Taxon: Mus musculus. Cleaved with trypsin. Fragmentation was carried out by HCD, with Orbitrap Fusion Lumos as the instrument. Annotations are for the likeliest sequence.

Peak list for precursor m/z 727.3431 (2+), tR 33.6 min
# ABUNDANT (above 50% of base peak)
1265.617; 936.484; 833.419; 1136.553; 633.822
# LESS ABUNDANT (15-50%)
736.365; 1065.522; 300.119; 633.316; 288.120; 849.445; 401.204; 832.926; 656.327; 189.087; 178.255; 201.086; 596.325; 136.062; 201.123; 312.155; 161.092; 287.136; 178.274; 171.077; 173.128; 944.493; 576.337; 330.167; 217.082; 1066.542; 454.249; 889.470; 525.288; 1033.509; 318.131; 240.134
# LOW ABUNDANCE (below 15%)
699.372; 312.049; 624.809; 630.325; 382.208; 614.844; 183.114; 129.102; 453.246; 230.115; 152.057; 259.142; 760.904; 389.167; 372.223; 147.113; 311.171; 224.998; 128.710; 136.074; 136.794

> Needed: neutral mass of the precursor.
Neutral mass: 1452.672 Da; formula: (m/z − 1.00728) × 2.

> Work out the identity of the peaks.
ion	m/z
y1-H2O+	129.10
y1+	147.11
a2+	161.09
b2-H2O+	171.08
internal SL-CO	173.13
internal SL-H2O	183.11
b2+	189.09
internal EA	201.09
internal SL	201.12
internal SE	217.08
internal TQ	230.12
internal SEA	288.12
b3-H2O+	300.12
internal ESL-H2O	312.16
b3+	318.13
internal ESL	330.17
b4+	389.17
internal AESL	401.20
y5+	576.34
y11++	633.32
y11++ 13C	633.82
y6+	736.37
y7+	849.45
y8+	936.48
y9+	1065.52
y10+	1136.55
y11+	1265.62

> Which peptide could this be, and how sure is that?
TSEAESLC(+57.02)TQSLK
Estimated confidence: 0.99

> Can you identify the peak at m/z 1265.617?
The peak at m/z 1265.617 belongs to y11+, i.e. the last 11 residues (EAESLCTQSLK), charge 1+.

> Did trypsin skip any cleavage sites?
The peptide contains none.

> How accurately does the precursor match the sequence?
m/z calculated: 727.3456. Resulting error: -3.4 ppm.

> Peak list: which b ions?
b2, b3 and b4.